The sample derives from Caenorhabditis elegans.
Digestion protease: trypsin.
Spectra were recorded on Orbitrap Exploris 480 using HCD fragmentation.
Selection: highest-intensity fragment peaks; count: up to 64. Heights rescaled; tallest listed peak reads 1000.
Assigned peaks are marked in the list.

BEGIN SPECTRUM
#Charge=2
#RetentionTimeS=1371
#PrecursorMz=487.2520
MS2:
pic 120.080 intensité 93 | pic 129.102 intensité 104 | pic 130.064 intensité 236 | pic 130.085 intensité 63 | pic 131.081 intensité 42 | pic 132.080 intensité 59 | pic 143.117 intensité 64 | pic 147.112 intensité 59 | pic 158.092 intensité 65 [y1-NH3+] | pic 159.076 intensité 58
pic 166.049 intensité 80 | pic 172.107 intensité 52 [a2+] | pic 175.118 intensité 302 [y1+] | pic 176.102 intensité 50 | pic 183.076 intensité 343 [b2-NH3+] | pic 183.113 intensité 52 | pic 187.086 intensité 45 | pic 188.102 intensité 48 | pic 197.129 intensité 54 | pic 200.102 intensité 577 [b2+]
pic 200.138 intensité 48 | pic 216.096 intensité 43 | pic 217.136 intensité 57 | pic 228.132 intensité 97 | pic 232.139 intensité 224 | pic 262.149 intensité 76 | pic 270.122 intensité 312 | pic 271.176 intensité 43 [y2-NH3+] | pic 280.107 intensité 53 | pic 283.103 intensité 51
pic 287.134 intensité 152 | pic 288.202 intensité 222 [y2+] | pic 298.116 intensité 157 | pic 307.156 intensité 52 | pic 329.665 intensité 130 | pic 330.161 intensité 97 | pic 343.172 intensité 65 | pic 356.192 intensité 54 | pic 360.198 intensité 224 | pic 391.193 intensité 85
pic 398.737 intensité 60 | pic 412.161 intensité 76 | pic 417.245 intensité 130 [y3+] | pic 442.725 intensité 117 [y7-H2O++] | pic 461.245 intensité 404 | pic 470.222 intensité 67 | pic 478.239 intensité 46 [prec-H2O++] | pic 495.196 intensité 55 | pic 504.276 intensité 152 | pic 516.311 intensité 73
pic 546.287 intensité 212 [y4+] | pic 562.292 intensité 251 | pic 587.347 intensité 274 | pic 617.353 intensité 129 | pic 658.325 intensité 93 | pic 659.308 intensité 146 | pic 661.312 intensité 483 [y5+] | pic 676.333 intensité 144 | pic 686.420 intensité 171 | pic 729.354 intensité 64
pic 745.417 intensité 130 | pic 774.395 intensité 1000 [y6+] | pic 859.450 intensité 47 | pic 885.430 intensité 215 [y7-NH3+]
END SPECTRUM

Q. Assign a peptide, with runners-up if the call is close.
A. AQLDEELR - 0.99